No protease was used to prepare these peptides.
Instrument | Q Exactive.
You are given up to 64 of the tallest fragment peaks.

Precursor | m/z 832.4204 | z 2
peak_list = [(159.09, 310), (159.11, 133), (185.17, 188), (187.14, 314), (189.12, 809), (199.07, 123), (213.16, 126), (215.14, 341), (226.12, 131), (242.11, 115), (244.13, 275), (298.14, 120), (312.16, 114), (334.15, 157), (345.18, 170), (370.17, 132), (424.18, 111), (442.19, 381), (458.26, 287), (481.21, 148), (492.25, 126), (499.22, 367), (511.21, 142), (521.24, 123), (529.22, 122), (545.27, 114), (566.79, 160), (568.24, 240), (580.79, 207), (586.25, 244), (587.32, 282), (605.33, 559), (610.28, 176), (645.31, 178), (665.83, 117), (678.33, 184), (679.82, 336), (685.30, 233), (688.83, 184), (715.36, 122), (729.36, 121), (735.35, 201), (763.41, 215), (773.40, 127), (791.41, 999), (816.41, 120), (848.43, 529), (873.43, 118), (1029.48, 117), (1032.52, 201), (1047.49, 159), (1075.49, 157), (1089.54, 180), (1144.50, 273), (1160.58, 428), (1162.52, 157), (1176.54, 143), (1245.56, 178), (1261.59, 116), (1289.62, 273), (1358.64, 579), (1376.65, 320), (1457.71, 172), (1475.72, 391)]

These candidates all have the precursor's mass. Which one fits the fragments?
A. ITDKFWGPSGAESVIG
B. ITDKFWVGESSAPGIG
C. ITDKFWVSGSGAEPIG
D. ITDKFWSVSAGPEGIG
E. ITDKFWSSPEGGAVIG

Answer: A
A count of matched b and y ions gives 18 for A, 7 for B, 7 for C, 7 for D and 9 for E.

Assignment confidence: 99%
Interpreted peaks: [(189.12, "y2"), (816.41, "y9"), (873.43, "y10"), (215.14, "b2"), (458.26, "b4"), (605.33, "b5"), (791.41, "b6"), (848.43, "b7"), (1032.52, "b9"), (1089.54, "b10"), (545.27, "b10^2"), (1160.58, "b11"), (580.79, "b11^2"), (1289.62, "b12"), (645.31, "b12^2"), (1376.65, "b13"), (688.83, "b13^2"), (1475.72, "b14"), (312.16, "b3-H2O"), (587.32, "b5-H2O"), (773.40, "b6-H2O"), (1358.64, "b13-H2O"), (679.82, "b13-H2O^2"), (1457.71, "b14-H2O"), (729.36, "b14-H2O^2"), (187.14, "a2"), (763.41, "a6"), (185.17, "int VI-CO"), (213.16, "int VI"), (242.11, "int GPS"), (244.13, "int DK"), (334.15, "int FW"), (345.18, "int TDK"), (442.19, "int PSGAE"), (492.25, "int TDKF"), (529.22, "int PSGAES"), (159.09, "immonium W")]